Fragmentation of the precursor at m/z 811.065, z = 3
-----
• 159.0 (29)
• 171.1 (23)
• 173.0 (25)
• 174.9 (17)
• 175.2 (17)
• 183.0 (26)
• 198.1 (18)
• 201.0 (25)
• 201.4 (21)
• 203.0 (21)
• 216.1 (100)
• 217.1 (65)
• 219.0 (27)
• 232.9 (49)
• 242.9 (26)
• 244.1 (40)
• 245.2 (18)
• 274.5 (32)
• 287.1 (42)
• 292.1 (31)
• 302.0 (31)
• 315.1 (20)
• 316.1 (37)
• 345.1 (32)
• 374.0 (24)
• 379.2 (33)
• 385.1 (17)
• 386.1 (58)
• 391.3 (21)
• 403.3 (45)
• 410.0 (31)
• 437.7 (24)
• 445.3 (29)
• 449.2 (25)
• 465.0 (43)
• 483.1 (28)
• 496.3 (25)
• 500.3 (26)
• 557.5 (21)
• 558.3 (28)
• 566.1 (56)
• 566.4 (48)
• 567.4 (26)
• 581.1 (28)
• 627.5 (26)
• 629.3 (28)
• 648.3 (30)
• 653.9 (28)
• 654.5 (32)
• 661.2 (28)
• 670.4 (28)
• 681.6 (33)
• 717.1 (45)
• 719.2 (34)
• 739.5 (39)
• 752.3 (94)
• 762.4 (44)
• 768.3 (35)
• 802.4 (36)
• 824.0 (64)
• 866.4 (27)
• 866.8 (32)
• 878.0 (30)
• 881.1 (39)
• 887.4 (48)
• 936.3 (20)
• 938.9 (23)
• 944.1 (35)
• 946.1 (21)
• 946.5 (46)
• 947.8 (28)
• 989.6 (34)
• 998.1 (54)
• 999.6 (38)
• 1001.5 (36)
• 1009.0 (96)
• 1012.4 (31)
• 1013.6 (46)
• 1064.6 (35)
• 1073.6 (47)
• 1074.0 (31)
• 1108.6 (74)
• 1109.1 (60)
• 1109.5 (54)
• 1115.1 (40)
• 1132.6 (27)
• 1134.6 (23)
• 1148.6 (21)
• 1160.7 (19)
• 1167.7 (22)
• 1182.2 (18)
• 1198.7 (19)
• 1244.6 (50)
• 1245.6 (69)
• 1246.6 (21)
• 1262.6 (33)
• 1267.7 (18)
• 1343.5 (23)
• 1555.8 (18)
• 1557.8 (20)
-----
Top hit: unassigned
Neutral mass: 2430.173 Da

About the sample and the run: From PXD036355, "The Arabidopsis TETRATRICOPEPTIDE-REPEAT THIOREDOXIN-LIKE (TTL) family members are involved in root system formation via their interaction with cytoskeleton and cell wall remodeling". The biological source of the sample is Arabidopsis thaliana. Sample details: material: seedlings (2-week-old); extract: anti-GFP immunoprecipitate. Protease for the digest: trypsin. Recorded on Orbitrap Fusion. Fragment tolerance: 0.5 m/z.